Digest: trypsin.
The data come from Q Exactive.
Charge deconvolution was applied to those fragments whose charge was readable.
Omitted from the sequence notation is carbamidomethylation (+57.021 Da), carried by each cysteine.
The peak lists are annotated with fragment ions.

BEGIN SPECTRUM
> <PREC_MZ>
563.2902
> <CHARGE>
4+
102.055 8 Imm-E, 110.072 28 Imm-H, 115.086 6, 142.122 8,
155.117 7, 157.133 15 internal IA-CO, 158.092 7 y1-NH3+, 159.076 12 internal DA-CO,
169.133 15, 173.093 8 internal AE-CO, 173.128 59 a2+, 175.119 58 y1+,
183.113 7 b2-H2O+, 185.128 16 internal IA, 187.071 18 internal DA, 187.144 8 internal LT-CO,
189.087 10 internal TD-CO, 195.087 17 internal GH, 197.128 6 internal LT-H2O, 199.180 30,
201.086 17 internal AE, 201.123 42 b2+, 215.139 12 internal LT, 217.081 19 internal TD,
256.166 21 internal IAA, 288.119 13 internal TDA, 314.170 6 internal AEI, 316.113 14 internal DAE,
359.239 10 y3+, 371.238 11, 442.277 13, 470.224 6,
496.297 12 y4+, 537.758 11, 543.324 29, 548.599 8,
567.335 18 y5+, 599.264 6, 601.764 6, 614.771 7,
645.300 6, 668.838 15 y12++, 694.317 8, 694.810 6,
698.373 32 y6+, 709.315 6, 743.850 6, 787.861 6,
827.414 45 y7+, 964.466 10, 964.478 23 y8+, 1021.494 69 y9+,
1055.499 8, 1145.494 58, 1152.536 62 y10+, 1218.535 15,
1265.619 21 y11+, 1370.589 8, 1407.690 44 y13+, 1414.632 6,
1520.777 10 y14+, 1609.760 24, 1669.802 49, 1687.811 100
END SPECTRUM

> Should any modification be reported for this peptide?
No, there is none to report.

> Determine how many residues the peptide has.
It contains 21 residues.

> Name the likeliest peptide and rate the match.
LSLTDAEIAAIMGHEMAHALR (confidence 99%)

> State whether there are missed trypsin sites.
Missed sites: 0.

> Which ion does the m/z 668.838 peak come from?
Ion y12++ is the peak at m/z 668.838: the last 12 residues (AIMGHEMAHALR), charge 2+.